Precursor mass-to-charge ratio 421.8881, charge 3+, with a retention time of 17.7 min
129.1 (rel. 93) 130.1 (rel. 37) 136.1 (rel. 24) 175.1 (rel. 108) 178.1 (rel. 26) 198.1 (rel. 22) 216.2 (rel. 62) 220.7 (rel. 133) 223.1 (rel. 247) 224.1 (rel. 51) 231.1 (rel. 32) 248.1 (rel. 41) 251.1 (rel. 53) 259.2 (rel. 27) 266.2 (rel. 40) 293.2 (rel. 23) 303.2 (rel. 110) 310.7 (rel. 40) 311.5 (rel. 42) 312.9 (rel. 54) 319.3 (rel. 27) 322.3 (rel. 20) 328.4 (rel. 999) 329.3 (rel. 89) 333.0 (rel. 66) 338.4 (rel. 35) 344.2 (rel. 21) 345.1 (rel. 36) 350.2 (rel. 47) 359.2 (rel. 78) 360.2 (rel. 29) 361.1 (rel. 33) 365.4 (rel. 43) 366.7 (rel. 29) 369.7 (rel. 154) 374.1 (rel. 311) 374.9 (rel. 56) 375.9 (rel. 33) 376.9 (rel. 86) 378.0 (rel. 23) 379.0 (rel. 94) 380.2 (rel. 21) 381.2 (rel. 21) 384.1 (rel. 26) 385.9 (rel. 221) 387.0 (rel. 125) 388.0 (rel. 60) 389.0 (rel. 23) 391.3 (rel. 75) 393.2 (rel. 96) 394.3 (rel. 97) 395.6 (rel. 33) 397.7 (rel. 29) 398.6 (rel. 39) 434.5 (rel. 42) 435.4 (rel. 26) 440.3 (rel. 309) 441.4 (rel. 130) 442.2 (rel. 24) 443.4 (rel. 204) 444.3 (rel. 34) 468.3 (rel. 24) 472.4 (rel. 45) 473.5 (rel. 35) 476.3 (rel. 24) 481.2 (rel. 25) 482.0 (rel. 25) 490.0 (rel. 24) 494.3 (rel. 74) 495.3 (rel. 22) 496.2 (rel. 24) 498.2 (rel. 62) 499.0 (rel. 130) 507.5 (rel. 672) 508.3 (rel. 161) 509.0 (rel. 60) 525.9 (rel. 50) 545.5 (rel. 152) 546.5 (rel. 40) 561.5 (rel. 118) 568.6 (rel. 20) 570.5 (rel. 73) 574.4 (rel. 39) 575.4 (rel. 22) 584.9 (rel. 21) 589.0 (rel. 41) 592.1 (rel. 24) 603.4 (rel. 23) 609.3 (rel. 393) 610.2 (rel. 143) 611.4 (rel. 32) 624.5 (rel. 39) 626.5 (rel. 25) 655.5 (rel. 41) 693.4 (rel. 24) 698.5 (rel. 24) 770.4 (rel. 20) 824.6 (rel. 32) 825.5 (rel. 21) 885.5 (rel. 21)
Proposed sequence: SYKDDSKHKR
Chance of being right: 0.99
Formula: C53H86N18O18
Monoisotopic mass: 1262.6367 Da
Mass error: +4.5 ppm
Explained intensity: 51%
Cleavages seen: 8 of 9
Protein: Bcl-2-associated transcription factor 1 (BCLAF1, Q9NYF8)
Stretches of unproven order: S6-K7
Matched peaks: 136.1 = imm(Y) | 175.1 = y1 | 220.7 = y3 2+ | 223.1 = a2 | 251.1 = b2 | 303.2 = y2 | 328.4 = y5 2+ | 376.9 = y6-H2O 2+ | 385.9 = y6 2+ | 393.2 = y9 3+ | 440.3 = y3 | 443.4 = y7 2+ | 494.3 = b4 | 495.3 = b4 13C | 507.5 = y8 2+ | 545.5 = b9 2+ | 609.3 = b5 | 610.2 = b5 13C | 770.4 = y6 | 885.5 = y7

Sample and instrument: The sample was sourced from Homo sapiens. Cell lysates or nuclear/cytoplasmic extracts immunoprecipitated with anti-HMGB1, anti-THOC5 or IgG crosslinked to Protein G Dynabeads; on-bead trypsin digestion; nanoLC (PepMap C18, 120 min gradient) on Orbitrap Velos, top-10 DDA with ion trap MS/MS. Sample conditions: material: cancer cells. The peptides result from digestion with trypsin. MS instrument: LTQ Orbitrap Velos | fragmentation: CID. Fragment tolerance: 0.5 m/z.